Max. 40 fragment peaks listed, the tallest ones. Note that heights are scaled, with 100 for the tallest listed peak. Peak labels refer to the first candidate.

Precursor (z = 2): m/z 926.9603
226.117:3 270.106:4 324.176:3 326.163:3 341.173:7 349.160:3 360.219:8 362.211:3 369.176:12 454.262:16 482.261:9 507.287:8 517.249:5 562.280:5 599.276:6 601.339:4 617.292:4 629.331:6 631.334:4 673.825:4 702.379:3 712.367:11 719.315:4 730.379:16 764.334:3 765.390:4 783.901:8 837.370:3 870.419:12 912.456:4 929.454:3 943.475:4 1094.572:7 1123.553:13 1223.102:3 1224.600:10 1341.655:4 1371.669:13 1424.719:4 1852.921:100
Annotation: {"1852.921": "p", "730.379": "b7", "1123.553": "y9", "1371.669": "y11", "870.419": "y15 2+", "369.176": "int. PN[+0.9840]GV", "712.367": "b7-H2O", "1224.600": "y10", "482.261": "b5", "360.219": "y3", "507.287": "y4", "629.331": "b6", "562.280": "y9 2+", "617.292": "int. PN[+0.9840]GVFT", "601.339": "a6"}
Leading candidate: LPN[+0.9840]GVFTPDFQEFVNK (85%)
Modifications: deamidation on N3
Formula: C87H125N19O26
Theoretical neutral mass: 1851.9043 Da
Matched intensity: 67%
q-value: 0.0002
Source protein: Dual specificity mitogen-activated protein kinase kinase 2 (MAP2K2, P36507)
Organism: Homo sapiens

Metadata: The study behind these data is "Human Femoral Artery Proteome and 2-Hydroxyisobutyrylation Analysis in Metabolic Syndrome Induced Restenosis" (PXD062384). Taxonomy: Homo sapiens. enzyme=trypsin. The mass spectrometer used for acquisition was timsTOF Pro. Charge deconvolution was applied to those fragments whose charge was readable.